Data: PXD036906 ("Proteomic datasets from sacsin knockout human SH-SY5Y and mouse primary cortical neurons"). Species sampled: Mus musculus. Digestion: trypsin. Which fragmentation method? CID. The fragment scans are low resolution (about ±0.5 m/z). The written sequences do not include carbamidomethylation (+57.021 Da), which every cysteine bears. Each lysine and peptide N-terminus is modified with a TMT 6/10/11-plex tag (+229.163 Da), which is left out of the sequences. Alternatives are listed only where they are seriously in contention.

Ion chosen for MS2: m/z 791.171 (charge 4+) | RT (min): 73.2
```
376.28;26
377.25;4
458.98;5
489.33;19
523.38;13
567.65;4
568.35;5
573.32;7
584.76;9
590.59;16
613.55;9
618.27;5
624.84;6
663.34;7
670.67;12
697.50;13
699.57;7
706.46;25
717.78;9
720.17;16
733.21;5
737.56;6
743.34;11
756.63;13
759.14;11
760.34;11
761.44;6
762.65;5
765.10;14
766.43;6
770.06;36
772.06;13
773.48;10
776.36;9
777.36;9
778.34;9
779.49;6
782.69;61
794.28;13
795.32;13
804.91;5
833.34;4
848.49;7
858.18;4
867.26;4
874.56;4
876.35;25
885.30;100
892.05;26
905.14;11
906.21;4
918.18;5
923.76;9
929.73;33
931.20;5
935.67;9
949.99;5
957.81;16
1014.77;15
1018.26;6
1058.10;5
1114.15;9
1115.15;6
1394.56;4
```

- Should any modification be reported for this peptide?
  No.

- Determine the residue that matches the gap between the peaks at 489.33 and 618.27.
  Taking the difference yields 128.94, in agreement with glutamate (E), residue mass 129.04.

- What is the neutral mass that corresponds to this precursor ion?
  3160.655 Da, i.e. (m/z − 1.00728) × 4.

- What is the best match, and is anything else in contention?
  {"GATNPYTEANYKPTFLSDDELK": "99%"}

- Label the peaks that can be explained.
  376.28	y1+ +K
489.33	y2+ +L
618.27	y3+ +E
848.49	y5+ +DD
957.81	y12++
1014.77	y13++ +N
777.36	y16+++ +TEA
573.32	b4+
833.34	b6+ +PY
706.46	b11++
885.30	b12++ +K
1114.15	b16++
697.50	b11-H2O++ or y10++
876.35	y11++ or b12-H2O++
929.73	y20-H2O+++ or b21+++
935.67	y6+ or y20+++
377.25	y1+ 13C

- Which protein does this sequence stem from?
  Basic helix-loop-helix ARNT-like protein 1 (Bmal1, Q9WTL8), residues 134 to 155; the same sequence is also encoded elsewhere (other genes: 3).

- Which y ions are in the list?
  y1, y2, y3, y5, y12, y13 and y16.

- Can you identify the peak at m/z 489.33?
  The peak at m/z 489.33 belongs to y2+, i.e. the last 2 residues (LK), charge 1+.